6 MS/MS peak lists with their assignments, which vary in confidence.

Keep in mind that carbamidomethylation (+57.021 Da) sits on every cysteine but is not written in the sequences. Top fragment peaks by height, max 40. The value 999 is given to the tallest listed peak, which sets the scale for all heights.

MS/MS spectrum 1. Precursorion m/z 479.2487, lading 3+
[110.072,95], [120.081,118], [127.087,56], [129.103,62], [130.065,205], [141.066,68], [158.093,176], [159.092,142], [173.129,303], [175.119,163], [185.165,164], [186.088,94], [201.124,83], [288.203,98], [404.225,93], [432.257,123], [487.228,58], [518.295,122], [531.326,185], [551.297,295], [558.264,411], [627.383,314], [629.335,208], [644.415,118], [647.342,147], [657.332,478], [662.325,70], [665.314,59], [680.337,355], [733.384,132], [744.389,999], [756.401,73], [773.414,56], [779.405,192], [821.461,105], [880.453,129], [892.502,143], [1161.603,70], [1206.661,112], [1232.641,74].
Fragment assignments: y1 +R at 175.12, y3 +TQ at 404.23, y4 +F at 551.30, y5 +E at 680.34, y6 +V at 779.41, b5 at 487.23, b6 +A at 558.26, b7 +V at 657.33, b8 +V at 756.40, y1-NH3 at 158.09, y5-H2O at 662.33, a7 at 629.34, imm. F at 120.08
Best hit: SRGDAAVVEFTQR
Conf.: 99%
Also possible: -

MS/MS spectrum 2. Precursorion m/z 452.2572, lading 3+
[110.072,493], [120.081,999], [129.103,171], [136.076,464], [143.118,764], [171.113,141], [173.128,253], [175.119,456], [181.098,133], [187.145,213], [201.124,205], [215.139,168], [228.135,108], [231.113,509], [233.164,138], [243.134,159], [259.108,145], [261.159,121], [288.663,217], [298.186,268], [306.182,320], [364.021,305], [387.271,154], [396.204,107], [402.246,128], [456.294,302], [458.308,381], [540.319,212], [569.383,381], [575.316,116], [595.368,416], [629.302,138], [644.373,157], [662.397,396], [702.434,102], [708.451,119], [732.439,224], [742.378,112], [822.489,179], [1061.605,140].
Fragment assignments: y1 +R at 175.12, y3 +LV at 387.27, y4 +A at 458.31, y5 +H at 595.37, y5^2+ at 298.19, y6 +L at 708.45, y7 +N at 822.49, y10^2+ +GSL at 540.32, b2-NH3 at 259.11, b6-H2O at 629.30, int SL-CO at 173.13, int SL at 201.12, int LN at 228.14, imm. H at 110.07, imm. F at 120.08
Best hit: QFGSLNLHALVR
Conf.: 99%
Also possible: -

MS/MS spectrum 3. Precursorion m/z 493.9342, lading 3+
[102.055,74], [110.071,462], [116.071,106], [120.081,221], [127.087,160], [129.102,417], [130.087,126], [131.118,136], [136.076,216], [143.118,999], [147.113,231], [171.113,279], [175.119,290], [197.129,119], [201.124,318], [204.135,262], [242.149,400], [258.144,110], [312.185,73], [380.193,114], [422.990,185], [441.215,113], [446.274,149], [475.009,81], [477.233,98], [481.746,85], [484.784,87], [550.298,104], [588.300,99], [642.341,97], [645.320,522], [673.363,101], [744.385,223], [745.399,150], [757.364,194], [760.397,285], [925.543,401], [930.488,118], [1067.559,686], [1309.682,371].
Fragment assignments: y1 +K at 147.11, y7 at 673.36, y8 +S at 760.40, y10 +GL at 930.49, y11 +H at 1067.56, y13 +LE at 1309.68, b2 +AV at 171.11, b5 +LEH at 550.30, y1-H2O at 129.10, y1-NH3 at 130.09, y2-NH3 at 258.14, a2 at 143.12, int LS at 201.12, int LEH at 380.19, imm. E at 102.06, imm. H at 110.07
Best hit: AVLEHGLSGGGQVQK
Conf.: 90%
Also possible: -

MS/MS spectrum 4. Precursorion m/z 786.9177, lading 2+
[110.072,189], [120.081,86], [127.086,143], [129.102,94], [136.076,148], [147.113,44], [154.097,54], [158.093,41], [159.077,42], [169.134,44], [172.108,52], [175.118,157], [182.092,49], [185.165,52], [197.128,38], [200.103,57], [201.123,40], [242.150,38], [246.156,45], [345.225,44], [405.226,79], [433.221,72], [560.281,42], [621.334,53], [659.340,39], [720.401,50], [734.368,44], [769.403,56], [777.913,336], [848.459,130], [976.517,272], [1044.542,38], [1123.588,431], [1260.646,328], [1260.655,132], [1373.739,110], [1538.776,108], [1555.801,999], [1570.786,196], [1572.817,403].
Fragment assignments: y1 +R at 175.12, y2 +A at 246.16, y3 +V at 345.23, y5 +FE at 621.33, y6 +V at 720.40, y7 +Q at 848.46, y8 +Q at 976.52, y9 +F at 1123.59, y10 +H at 1260.65, y11 +L at 1373.74, b2 +QA at 200.10, y1-NH3 at 158.09, b2-H2O at 182.09, b4-NH3 at 433.22, a2 at 172.11, precursor-H2O^2+ at 777.91, precursor at 1572.82, imm. H at 110.07, imm. F at 120.08
Best hit: QALHFQQVFEVAR
Conf.: 99%
Also possible: -

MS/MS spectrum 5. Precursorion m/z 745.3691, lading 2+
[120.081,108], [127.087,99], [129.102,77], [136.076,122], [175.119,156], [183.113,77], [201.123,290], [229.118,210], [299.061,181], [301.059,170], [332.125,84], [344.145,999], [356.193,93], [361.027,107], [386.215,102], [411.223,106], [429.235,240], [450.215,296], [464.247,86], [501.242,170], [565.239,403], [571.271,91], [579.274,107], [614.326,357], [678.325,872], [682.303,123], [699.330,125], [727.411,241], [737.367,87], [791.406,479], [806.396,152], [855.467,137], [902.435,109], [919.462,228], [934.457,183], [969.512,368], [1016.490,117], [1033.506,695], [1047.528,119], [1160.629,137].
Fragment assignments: y1 +R at 175.12, y3 +QM[+15.9949] at 450.22, y4 +D at 565.24, y5 +L at 678.33, y6 +I at 791.41, y7 +Q at 919.46, y8 +N at 1033.51, b2 +LD at 229.12, b3 +D at 344.15, b5 +IN at 571.27, b6 +Q at 699.33, y3-CH4SO at 386.22, y4-CH4SO at 501.24, y5-CH4SO at 614.33, y6-CH4SO at 727.41, y7-CH4SO at 855.47, y7-NH3 at 902.44, y8-CH4SO at 969.51, y8-NH3 at 1016.49, b6-NH3 at 682.30, a2 at 201.12, int INQ at 356.19
Best hit: LDDINQILDQM[+15.9949]R
Conf.: 99%
Also possible: -

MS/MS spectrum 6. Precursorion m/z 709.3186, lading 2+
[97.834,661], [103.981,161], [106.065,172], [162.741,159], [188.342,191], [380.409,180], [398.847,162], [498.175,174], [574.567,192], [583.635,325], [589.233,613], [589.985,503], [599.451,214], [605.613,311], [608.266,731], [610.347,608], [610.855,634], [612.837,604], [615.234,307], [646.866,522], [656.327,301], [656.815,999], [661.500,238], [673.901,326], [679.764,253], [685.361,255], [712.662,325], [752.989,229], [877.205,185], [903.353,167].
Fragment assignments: y7 at 903.35
Best hit: TALTQAHCEACR
Conf.: 60%
Also possible: -

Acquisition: Organism: Pseudomonas aeruginosa BWHPSA046. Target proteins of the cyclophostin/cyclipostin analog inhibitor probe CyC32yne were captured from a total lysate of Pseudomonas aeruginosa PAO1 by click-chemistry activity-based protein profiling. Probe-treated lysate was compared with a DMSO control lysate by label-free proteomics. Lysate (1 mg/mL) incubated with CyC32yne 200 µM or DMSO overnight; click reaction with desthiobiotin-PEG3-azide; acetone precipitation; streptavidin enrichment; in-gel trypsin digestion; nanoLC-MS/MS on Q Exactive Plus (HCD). Peptides were produced with trypsin as the protease. MS instrument: Q Exactive Plus. These are deconvoluted peaks, so an ion of higher charge, the precursor included, can appear at its 1+ m/z.